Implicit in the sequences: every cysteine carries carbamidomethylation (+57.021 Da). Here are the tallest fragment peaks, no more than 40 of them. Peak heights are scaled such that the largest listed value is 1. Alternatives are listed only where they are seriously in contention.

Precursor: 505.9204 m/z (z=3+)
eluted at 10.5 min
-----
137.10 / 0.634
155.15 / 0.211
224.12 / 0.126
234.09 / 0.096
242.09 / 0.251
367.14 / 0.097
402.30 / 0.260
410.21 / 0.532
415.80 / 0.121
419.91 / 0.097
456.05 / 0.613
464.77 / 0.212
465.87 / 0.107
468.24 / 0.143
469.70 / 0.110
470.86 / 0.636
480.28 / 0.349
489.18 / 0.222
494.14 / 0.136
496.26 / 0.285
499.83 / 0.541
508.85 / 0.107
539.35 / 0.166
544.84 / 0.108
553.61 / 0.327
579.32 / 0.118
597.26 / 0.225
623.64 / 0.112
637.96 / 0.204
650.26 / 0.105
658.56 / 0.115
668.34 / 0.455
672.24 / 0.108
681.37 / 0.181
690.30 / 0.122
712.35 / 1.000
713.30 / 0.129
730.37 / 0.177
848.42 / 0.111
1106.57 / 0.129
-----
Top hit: AR(+10.01)EETDK(+8.01)EEPASK(+8.01) (prob. 99%)
Mods: a heavy SILAC label on R2, a heavy SILAC label on K7 and a heavy SILAC label on K13
Monoisotopic mass: 1514.7423 Da
Precursor mass error: -1.9 ppm
Intensity explained: 68%
Bonds covered: 9 of 12
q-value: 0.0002
Fragment matches:
155.15,y1
242.09,y2
410.21,y4
539.35,y5
668.34,y6
367.14,b3
496.26,b4
597.26,b5
712.35,b6
848.42,b7
489.18,b8++
1106.57,b9
553.61,b9++
637.96,b11++
681.37,b12++
137.10,y1-H2O
224.12,y2-H2O
579.32,b5-H2O
415.80,b7-H2O++
480.28,b8-H2O++
544.84,b9-H2O++
468.24,a4
499.83,precursor-H2O+++
713.30,b6 isotope

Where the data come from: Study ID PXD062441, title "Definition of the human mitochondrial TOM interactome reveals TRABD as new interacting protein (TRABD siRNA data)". Origin (species): Homo sapiens. The study maps the human mitochondrial TOM complex interactome and identifies TRABD as a new interactor. In this dataset, HEK293 cells were treated with TRABD siRNA or non-targeting siRNA, SILAC labelled, and lysates were mixed to measure the effect of TRABD knockdown on the cellular proteome, in four biological replicates with a label switch. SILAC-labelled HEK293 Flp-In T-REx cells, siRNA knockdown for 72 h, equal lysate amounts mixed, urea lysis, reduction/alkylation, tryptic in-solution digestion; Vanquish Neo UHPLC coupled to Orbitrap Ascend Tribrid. Sample conditions: strain: HEK293 Flp-In T-REx; material: whole cell lysate; medium: SILAC DMEM high glucose with 10% dialyzed FBS; time: 72 h after siRNA transfection; silac mix: TRABD siRNA versus non-targeting siRNA. Digestion of the proteins employed trypsin. MS/MS on Orbitrap Ascend, fragmentation by HCD. The fragment scans are low resolution (about ±0.5 m/z).